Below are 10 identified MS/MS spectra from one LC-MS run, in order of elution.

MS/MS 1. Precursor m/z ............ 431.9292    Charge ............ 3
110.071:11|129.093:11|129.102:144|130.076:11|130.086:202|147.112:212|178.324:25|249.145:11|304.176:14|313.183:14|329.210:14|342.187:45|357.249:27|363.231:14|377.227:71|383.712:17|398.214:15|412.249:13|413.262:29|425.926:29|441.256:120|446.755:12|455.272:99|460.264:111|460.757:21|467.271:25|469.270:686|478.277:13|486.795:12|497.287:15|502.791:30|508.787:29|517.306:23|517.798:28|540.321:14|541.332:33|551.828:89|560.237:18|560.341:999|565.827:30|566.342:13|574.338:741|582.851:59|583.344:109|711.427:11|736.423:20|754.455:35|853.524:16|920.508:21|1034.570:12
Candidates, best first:
* RAGGVVGRPSPLK	0.99
Modified residues: none
Calculated mass: 1292.7677 Da
Fragment ions:
560.341	y12-H2O(2+)
574.338	b12(2+)
469.270	b10(2+)
147.112	y1
130.086	y1-NH3
129.102	y1-H2O
441.256	b5
460.264	b10-H2O(2+)
377.227	b8(2+)
342.187	b4
754.455	y7
541.332	y5
565.827	b12-NH3(2+)
413.262	a5
425.926	p-H2O(3+)
508.787	b11-H2O(2+)
517.798	b11(2+)
357.249	y3
460.757	b10-NH3(2+)
920.508	b10-NH3
736.423	b8-NH3
853.524	y8
398.214	internal GRPS
540.321	b6
1034.570	b11

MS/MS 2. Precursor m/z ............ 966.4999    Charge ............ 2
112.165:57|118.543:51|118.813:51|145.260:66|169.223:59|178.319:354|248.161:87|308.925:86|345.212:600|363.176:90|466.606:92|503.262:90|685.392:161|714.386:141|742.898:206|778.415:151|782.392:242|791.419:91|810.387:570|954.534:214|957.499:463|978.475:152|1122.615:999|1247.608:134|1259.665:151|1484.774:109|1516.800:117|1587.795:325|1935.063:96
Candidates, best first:
* FGATAGPAHPAPATPATAPTK	0.90
Modified residues: none
Calculated mass: 1930.9901 Da
Fragment ions:
1122.615	y12
345.212	y3
810.387	b9
957.499	p-H2O(2+)
1587.795	b18
782.392	a9
954.534	y10
742.898	y16(2+)
685.392	y7
978.475	b11
1259.665	y13
778.415	y17(2+)
714.386	y15(2+)
1247.608	b14
1484.774	y16
363.176	internal GPAH
248.161	y2

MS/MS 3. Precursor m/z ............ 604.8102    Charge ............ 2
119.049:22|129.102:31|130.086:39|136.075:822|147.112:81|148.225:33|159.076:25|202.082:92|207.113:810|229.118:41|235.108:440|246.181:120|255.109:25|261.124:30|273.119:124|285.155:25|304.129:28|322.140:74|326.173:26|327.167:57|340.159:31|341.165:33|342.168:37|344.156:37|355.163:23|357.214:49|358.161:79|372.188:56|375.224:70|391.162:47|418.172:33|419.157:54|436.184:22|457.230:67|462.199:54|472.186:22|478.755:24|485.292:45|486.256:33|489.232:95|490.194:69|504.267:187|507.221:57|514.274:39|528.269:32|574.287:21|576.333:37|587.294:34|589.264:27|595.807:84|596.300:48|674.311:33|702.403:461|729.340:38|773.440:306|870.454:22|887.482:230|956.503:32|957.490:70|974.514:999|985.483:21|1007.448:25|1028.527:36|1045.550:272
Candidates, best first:
* YASNAVVEEVK	0.99
Modified residues: none
Calculated mass: 1207.6085 Da
Fragment ions:
974.514	y9
136.075	Y immonium
207.113	a2
702.403	y6
235.108	b2
773.440	y7
1045.550	y10
887.482	y8
504.267	y4
273.119	internal ASN
246.181	y2
202.082	internal SN
595.807	p-H2O(2+)
147.112	y1
358.161	internal VEE
322.140	b3
957.490	y9-NH3
375.224	y3
490.194	b5-NH3
457.230	internal VVEE
507.221	b5
372.188	internal SNAV
419.157	b4-NH3
357.214	y3-H2O
596.300	p-NH3(2+)
229.118	internal VE
514.274	y10-H2O(2+)
130.086	y1-NH3
344.156	internal ASNA
1028.527	y10-NH3
418.172	b4-H2O
486.256	y4-H2O
956.503	y9-H2O
129.102	y1-H2O
304.129	b3-H2O
589.264	b6-NH3
285.155	internal NAV
159.076	internal AS
255.109	internal ASN-H2O
478.755	y9-H2O(2+)
436.184	b4
870.454	y8-NH3

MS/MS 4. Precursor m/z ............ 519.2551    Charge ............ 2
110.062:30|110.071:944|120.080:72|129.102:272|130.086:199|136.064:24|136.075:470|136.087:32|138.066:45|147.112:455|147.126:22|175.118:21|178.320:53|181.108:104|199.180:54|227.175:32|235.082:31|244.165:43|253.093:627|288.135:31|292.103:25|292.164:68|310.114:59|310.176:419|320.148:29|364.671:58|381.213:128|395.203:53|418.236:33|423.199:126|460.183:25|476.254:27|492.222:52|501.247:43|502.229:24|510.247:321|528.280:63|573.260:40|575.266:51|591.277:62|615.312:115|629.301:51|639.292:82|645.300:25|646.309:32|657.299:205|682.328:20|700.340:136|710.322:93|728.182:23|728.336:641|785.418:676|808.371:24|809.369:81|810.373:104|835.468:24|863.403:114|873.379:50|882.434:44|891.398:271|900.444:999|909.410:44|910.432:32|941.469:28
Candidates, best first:
* HDGLSFAYK	0.99
Modified residues: none
Calculated mass: 1036.4978 Da
Fragment ions:
900.444	y8
110.071	H immonium
785.418	y7
728.336	b7
253.093	b2
136.075	Y immonium
147.112	y1
310.176	y2
510.247	p-H2O(2+)
129.102	y1-H2O
891.398	b8
657.299	b6
130.086	y1-NH3
700.340	a7
381.213	y3
423.199	b4
615.312	y5
863.403	a8
710.322	b7-H2O
639.292	b6-H2O
120.080	F immonium
292.164	y2-H2O
528.280	y4
310.114	b3
364.671	b7(2+)
395.203	a4
492.222	b5-H2O
629.301	a6
873.379	b8-H2O
882.434	y8-H2O
235.082	b2-H2O
320.148	b6-H2O(2+)
292.103	b3-H2O

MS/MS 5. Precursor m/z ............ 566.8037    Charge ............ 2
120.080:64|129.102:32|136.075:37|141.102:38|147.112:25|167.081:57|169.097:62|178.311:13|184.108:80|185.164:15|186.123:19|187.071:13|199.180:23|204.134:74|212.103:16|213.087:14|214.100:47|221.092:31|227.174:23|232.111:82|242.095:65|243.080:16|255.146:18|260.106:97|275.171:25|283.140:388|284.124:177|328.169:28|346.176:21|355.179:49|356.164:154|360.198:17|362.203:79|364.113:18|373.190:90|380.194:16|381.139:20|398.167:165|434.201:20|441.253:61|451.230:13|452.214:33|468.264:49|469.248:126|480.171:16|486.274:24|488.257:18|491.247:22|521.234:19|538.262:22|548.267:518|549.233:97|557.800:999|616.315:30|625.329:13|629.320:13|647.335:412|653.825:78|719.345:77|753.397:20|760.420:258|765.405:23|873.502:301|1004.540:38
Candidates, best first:
* QMLLVGESAGK	0.99
Modified residues: none
Calculated mass: 1131.5958 Da
Fragment ions:
557.800	p-H2O(2+)
548.267	y6
647.335	y7
873.502	y9
760.420	y8
356.164	b3-NH3
469.248	b4-NH3
260.106	b2
373.190	b3
232.111	a2
362.203	y4
204.134	y2
242.095	b2-H2O
468.264	b4-H2O
355.179	b3-H2O
1004.540	y10
129.102	y1-H2O
275.171	y3
147.112	y1
486.274	b4
199.180	internal LL-CO
227.174	internal LL
491.247	y5
753.397	b7-H2O
186.123	y2-H2O
243.080	b2-NH3
629.320	y7-H2O
187.071	internal GE

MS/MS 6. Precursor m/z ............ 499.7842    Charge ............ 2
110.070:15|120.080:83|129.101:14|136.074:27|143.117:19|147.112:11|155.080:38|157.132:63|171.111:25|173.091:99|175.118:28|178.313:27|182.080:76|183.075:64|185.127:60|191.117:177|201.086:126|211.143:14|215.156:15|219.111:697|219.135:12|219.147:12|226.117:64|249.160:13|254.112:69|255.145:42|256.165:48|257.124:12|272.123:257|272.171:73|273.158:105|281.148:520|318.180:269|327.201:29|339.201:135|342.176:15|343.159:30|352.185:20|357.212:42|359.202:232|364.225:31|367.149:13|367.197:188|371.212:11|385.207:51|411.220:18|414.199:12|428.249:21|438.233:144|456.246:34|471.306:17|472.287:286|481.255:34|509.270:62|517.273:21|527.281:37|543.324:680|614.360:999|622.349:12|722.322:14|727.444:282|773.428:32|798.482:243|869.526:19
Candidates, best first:
* EAALAALSPR	0.99
Modified residues: none
Calculated mass: 997.5556 Da
Fragment ions:
614.360	y6
543.324	y5
472.287	y4
727.444	y7
272.123	b3
798.482	y8
359.202	y3
367.197	b4-H2O
438.233	b5-H2O
201.086	b2
173.091	a2
272.171	y2
254.112	b3-H2O
183.075	b2-H2O
157.132	internal AL-CO
509.270	b6-H2O
185.127	internal AL
385.207	b4
256.165	internal AAL
357.212	a4
255.145	y2-NH3
527.281	b6
456.246	b5
364.225	y7(2+)
327.201	internal AALA
175.118	y1
428.249	a5
342.176	y3-NH3
622.349	b7-H2O

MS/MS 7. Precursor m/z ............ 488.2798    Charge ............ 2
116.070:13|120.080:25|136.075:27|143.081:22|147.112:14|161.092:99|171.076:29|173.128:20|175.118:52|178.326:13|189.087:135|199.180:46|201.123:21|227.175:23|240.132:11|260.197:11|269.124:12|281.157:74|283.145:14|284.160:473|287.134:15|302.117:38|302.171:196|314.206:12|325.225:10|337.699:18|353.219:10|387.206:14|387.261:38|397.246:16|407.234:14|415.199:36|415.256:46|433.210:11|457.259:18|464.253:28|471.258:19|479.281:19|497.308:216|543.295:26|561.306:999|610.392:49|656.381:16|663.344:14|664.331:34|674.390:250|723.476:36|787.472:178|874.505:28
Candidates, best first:
* TSLLPGM[Oxidation]LK	0.99
Modified residues: oxidation on M7
Calculated mass: 974.5471 Da
Fragment ions:
561.306	y5
284.160	b3-H2O
674.390	y6
497.308	y5-CH4SO
302.171	b3
787.472	y7
189.087	b2
161.092	a2
281.157	y5(2+)
610.392	y6-CH4SO
199.180	internal LL-CO
415.256	b4
302.117	internal PGM[Oxidation]
387.261	a4
723.476	y7-CH4SO
415.199	internal LPGM[Oxidation]
171.076	b2-H2O
874.505	y8
464.253	y4
227.175	internal LL
201.123	internal SL
173.128	internal SL-CO
337.699	y6(2+)
397.246	b4-H2O
147.112	y1
407.234	y3
314.206	internal SLL
260.197	y2

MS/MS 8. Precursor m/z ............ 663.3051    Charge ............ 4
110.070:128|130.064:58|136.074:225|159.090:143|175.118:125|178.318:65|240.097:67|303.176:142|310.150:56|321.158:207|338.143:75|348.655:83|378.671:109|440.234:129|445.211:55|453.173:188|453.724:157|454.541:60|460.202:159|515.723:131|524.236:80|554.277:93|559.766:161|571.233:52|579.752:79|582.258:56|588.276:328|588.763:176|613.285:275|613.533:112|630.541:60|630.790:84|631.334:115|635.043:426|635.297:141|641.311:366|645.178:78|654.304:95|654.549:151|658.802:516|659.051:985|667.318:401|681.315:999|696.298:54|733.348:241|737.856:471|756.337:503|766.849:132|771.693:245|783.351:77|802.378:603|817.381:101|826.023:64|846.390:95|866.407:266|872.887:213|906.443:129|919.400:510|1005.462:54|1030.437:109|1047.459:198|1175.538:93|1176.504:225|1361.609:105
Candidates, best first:
* [Acetyl]-ASHDSRPLPDGWIEQYDSNHQR	0.99
Modified residues: acetylation on the N-terminus
Calculated mass: 2649.1956 Da
Fragment ions:
681.315	b12(2+)
659.051	p-NH3(4+)
802.378	b14(2+)
658.802	p-H2O(4+)
919.400	y7
756.337	y6
737.856	b13(2+)
635.043	y21(4+)
641.311	y5
588.276	b11(2+)
613.285	y20(4+)
866.407	b15(2+)
771.693	y19(3+)
733.348	y18(3+)
1176.504	y9
136.074	Y immonium
872.887	y14(2+)
321.158	y5(2+)
1047.459	y8
453.173	b4
588.763	y9(2+)
559.766	b10(2+)
460.202	y7(2+)
453.724	b8(2+)
159.090	W immonium
303.176	y2
635.297	y21(4+) iso1
766.849	y12(2+)
515.723	y8-NH3(2+)
906.443	b8
440.234	y3
110.070	H immonium
175.118	y1
613.533	y20(4+) iso1
1030.437	y8-NH3
378.671	y6(2+)
1361.609	b12
817.381	y20(3+)
846.390	y21(3+)
1175.538	b11
554.277	y4
348.655	b6(2+)
524.236	y8(2+)
579.752	b11-NH3(2+)
783.351	b20(3+)
338.143	b3
826.023	b21(3+)
454.541	b12(3+)
310.150	a3
582.258	y14(3+)
445.211	b8-NH3(2+)
1005.462	b17(2+)
696.298	b6

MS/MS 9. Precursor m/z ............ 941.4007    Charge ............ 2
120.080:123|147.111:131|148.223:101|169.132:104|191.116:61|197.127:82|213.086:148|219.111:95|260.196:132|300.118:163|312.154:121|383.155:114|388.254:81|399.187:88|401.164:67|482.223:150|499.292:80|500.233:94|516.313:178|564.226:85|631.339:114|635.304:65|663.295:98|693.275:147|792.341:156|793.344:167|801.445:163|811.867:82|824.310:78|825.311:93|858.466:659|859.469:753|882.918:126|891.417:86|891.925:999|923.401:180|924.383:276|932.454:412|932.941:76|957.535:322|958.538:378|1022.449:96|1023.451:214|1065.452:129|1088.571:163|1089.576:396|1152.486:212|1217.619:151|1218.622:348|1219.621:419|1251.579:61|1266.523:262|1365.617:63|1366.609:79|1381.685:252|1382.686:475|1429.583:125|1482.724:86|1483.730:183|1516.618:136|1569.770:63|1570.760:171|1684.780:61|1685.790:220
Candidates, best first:
* FAFSYNSSDEMEEGIR	0.90
Modified residues: none
Calculated mass: 1880.7887 Da
Fragment ions:
1266.523	y11
1152.486	y10
1516.618	y13
1065.452	y9
1429.583	y12
120.080	F immonium
219.111	b2
191.116	a2

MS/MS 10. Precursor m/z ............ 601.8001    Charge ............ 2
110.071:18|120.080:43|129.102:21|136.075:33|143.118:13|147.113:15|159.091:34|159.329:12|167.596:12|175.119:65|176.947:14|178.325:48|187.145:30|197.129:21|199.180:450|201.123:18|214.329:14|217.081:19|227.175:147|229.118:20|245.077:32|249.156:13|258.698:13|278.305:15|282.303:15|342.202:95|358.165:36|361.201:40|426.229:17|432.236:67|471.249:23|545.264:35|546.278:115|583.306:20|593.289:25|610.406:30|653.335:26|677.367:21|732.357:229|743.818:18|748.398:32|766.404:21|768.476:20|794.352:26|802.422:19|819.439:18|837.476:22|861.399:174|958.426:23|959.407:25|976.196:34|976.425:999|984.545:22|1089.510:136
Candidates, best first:
* LLDEWNAWR	0.99
Modified residues: none
Calculated mass: 1201.5880 Da
Fragment ions:
976.425	y7
199.180	a2
732.357	y5
861.399	y6
227.175	b2
1089.510	y8
546.278	y4
342.202	b3
432.236	y3
175.119	y1
361.201	y2
545.264	y8(2+)
159.091	W immonium
245.077	internal DE
959.407	y7-NH3
593.289	p-NH3(2+)
471.249	b4
229.118	internal LD
217.081	internal DE-CO
201.123	internal LD-CO

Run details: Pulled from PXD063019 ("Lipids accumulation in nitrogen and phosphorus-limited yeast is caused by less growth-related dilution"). The study covers Yarrowia lipolytica and Rhodotorula toruloides. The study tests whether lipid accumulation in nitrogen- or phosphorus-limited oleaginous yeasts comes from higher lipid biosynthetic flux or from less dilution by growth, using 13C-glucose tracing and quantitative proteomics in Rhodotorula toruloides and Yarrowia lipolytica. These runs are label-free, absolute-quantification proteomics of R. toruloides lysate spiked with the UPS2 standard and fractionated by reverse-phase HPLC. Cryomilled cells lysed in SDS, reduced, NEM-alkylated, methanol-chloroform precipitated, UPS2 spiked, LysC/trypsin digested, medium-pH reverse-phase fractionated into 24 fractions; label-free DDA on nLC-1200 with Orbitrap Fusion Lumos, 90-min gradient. Recorded for this sample: strain: IFO0880; material: cells; method: label-free data-dependent acquisition, Orbitrap Fusion Lumos. The protease used was trypsin. The technique used to fragment the peptides was HCD.